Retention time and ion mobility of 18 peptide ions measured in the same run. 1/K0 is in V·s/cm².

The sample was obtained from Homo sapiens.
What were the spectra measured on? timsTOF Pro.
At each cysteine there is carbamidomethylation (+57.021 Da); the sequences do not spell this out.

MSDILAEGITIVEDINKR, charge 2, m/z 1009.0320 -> 1/K0 1.289, RT 99.3 min
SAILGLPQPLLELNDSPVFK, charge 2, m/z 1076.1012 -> 1/K0 1.226, RT 103.3 min
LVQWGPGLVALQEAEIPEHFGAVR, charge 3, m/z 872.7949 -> 1/K0 0.985, RT 92.4 min
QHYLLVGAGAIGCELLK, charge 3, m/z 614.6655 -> 1/K0 0.947, RT 73.7 min
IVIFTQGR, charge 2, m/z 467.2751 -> 1/K0 0.817, RT 44.1 min
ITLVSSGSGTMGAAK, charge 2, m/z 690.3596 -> 1/K0 0.979, RT 41.1 min
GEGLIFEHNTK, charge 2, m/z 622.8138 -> 1/K0 0.947, RT 32.8 min
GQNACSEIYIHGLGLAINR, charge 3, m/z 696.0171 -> 1/K0 0.940, RT 65.7 min
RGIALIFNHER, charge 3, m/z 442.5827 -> 1/K0 0.791, RT 37.4 min
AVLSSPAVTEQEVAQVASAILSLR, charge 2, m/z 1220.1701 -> 1/K0 1.302, RT 111.3 min
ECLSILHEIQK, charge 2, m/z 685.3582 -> 1/K0 0.993, RT 51.2 min
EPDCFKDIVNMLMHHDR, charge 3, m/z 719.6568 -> 1/K0 0.941, RT 80.0 min
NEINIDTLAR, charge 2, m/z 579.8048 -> 1/K0 0.886, RT 50.3 min
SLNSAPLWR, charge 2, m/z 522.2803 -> 1/K0 0.846, RT 47.9 min
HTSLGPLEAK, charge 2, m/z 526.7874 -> 1/K0 0.867, RT 28.0 min
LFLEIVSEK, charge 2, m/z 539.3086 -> 1/K0 0.892, RT 67.5 min
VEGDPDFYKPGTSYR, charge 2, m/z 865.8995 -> 1/K0 1.045, RT 40.5 min
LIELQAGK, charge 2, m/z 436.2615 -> 1/K0 0.788, RT 35.5 min